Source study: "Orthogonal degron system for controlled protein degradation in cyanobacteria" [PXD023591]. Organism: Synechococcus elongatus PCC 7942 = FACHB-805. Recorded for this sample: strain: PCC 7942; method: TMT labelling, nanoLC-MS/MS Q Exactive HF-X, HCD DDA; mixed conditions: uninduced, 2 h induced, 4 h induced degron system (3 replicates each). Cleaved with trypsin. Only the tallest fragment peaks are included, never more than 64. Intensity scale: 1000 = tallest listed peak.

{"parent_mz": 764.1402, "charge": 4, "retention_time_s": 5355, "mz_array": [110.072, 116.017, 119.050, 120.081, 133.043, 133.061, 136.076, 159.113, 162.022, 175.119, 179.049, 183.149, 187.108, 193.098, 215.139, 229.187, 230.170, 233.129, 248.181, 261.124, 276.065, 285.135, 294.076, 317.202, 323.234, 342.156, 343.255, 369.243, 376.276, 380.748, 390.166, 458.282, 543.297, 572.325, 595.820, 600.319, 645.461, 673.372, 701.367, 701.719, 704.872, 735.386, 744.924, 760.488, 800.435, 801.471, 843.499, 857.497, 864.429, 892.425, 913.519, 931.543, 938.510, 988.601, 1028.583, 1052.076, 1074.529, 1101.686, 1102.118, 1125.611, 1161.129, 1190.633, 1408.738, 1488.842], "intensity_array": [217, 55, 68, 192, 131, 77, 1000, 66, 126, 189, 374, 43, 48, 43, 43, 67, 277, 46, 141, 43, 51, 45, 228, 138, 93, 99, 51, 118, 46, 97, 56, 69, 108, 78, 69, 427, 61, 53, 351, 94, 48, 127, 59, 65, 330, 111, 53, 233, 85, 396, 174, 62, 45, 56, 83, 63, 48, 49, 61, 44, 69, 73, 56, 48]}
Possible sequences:
- (+229.16)-LDNEVIPISLRPHPYEFALYYDC(+57.02) 99%
Mods: a TMT 6/10/11-plex tag on the N-terminus and carbamidomethylation on C23
Formula: C139[13C]4H210N31[15N]O40S
Precursor mass error: +3.6 ppm
Bond coverage: 12 of 22
Precursor neutral mass: 3052.532 Da
Order not fixed by the main ion series: P7-H13, P14-E16, L19-Y21
Ions assigned: immonium H 110.072; immonium F 120.081; immonium C(cam) 133.043; immonium Y 136.076; y1 179.049; cleaved tag 230.170; internal PY-CO 233.129; internal PY 261.124; y2-H2O 276.065; y2 294.076; b1 343.255; internal PYE 390.166; b2 458.282; b3 572.325; a4 673.372; b4 701.367; b16+++ 701.719; b5 800.435; b13++ 857.497; b6 913.519; b16++ 1052.076; b17++ 1125.611; b18++ 1161.129
Likely interfering peptide: (+229.16)-SPEGYEISVATNHFGHFLLC(+57.02)NLLLDDLK(+229.16)R, charge 5, m/z 764.21; its peaks: y1 175.119; b3 543.297; b4 600.319; y3 645.461; y4 760.488; b6 892.425; y6 988.601; y7 1101.686; y10 1488.842